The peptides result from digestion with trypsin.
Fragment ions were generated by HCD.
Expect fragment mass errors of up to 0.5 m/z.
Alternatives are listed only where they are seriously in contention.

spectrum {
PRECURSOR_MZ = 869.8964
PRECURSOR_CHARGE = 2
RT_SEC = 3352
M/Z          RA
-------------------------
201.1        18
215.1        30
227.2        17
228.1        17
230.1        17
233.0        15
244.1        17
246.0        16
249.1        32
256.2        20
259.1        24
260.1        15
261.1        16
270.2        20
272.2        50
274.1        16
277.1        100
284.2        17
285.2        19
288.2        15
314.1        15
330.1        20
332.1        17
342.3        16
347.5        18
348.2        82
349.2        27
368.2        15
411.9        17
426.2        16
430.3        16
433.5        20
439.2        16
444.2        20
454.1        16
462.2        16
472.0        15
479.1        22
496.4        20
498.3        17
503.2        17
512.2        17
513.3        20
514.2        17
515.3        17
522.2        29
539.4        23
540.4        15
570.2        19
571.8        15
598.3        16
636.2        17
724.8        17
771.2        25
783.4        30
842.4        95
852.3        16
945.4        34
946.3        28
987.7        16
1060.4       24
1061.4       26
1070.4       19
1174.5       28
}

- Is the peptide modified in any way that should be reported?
  Yes. Modification(s): oxidation on M1.

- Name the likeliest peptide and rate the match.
  M[+15.9949]EAMSLDYFLSYPR
Reliability: 95%

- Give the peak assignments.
  y2 = 272.2 | y4 = 522.2 | y7 = 945.4 | y8 = 1060.4 | b2 = 277.1 | b3 = 348.2 | b4 = 479.1 | b2-H2O = 259.1 | b3-H2O = 330.1 | a2 = 249.1

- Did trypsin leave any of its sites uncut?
  None.